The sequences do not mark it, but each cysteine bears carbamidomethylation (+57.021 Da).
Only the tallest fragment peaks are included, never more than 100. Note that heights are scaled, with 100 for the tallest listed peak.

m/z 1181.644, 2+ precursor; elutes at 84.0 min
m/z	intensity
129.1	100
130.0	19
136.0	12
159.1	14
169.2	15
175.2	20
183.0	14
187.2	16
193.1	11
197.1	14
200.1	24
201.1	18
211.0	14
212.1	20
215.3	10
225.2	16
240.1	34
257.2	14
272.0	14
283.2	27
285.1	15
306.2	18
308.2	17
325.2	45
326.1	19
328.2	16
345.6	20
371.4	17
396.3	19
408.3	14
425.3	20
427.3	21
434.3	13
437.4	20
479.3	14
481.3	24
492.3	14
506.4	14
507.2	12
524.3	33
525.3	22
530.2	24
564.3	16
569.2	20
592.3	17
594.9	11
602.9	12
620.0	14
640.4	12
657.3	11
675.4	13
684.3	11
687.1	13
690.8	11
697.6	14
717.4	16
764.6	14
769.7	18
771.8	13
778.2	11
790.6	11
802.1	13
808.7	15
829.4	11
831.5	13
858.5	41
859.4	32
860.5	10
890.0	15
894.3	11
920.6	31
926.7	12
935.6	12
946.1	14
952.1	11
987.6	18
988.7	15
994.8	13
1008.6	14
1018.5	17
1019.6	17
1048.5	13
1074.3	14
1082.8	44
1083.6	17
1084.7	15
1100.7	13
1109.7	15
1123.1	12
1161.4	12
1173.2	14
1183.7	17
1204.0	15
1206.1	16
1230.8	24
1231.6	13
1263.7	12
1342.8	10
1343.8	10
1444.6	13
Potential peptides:
1) AQKPVPNALTLELEPVVAGEMR 98%
PTMs: none
Monoisotopic mass: 2361.2726 Da
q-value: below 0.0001
From protein: Acyl-acyl-carrier protein desaturase DesA2 (desA2, I7GF12)
Protein positions: 2-23
Taxon: Mycolicibacterium smegmatis
Peak labels: y1 175.2, y2 306.2, y4 492.3, y8 858.5, y9 987.6, y10 1100.7, y12 1342.8, b2 200.1, b3 328.2, b4 425.3, b5 524.3, b2-NH3 183.0, b4-NH3 408.3, b5-H2O 506.4, b7-H2O 717.4, y12 13C 1343.8

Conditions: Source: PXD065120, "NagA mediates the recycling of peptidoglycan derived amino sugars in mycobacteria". Taxon: Mycolicibacterium smegmatis. Experimental condition: material: whole cells; medium: Middlebrook 7H9; time: mid-exponential phase (OD600 0.8); genotype: wild type. The digesting enzyme was trypsin. Acquisition instrument: Orbitrap Fusion. Expect fragment mass errors of up to 0.5 m/z.